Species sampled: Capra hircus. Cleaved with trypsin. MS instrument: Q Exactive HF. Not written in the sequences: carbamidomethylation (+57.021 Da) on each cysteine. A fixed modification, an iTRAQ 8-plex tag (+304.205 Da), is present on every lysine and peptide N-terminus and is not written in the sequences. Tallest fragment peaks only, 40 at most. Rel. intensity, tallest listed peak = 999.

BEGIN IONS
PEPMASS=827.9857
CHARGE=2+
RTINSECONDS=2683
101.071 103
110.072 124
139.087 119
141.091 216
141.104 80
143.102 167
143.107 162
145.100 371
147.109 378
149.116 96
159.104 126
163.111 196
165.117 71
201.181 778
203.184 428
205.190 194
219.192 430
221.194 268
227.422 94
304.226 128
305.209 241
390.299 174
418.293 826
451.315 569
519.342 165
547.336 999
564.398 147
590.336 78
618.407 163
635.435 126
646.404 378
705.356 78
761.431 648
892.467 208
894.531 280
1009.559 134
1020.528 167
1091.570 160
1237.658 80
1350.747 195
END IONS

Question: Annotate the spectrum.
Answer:
  451.315 y1 +K
  564.398 y2 +L
  635.435 y3 +A
  894.531 y5 +MQ
  1009.559 y6 +N(+0.98)
  1237.658 y8 +EV
  418.293 b1 +L
  547.336 b2 +E
  646.404 b3 +V
  761.431 b4 +N(+0.98)
  892.467 b5 +M
  1020.528 b6 +Q
  1091.570 b7 +A
  390.299 a1
  519.342 a2
  618.407 a3
  101.071 imm(Q)
  305.209 whole tag

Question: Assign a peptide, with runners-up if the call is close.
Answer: LEVN(+0.98)MQALK
Match confidence: 99%

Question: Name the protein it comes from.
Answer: Myosin-11 (MYH11, A0A452E5B5), residues 1565 to 1573.

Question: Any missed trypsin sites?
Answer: None were missed.

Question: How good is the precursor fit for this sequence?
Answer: Taking 827.9865 as the calculated m/z, the error equals -1.0 ppm.